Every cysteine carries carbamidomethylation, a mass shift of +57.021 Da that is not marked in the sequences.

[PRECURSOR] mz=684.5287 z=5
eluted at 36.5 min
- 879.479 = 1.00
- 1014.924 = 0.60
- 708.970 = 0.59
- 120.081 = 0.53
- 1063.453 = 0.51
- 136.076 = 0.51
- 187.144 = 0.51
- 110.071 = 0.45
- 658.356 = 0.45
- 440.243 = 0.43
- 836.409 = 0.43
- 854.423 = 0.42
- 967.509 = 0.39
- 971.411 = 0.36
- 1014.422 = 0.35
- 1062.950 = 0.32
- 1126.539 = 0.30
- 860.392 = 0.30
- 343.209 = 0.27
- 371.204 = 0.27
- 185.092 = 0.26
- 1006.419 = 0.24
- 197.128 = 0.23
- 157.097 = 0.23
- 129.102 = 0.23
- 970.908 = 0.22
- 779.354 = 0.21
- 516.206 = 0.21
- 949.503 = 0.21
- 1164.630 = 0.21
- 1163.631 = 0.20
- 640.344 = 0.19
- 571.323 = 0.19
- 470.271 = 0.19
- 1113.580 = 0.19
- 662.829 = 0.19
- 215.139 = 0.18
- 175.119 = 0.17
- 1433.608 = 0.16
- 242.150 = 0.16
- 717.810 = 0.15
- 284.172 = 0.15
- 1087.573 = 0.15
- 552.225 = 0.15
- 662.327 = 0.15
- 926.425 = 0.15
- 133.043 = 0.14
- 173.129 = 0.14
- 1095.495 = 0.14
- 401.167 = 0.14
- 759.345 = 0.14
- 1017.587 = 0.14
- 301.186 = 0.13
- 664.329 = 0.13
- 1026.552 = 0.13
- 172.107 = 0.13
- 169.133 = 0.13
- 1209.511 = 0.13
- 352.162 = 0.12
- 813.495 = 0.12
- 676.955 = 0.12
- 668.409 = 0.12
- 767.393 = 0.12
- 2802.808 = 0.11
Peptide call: KSTYSLSSILTLPSSEYQSHDAYTCEVSHK (0.90)
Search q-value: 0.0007
Precursor neutral mass: 3417.607 Da
Stretches of unproven order: K1-S7, L10-L12, S15-Q18, S19-H20, D21-Y23, C25-E26, H29-K30
Matched peaks: 284.172 y2, 371.204 y3, 470.271 y4, 759.345 y6, 860.392 y7, 1209.511 y10, 1433.608 y12, 970.908 y16^2, 1014.422 y17^2, 1062.950 y18^2, 708.970 y18^3, 767.393 b7, 854.423 b8, 967.509 b9, 129.102 y1-18, 836.409 b8-18, 949.503 b9-18, 1163.631 b11-18, 401.167 internal PSSE, 110.071 immonium H, 133.043 immonium C(cam), 136.076 immonium Y, 971.411 y16^2 13C, 1014.924 y17^2 13C, 1063.453 y18^2 13C, 1164.630 b11-18 13C

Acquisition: Protein cleavage by trypsin. Mass spectrometer: Q Exactive.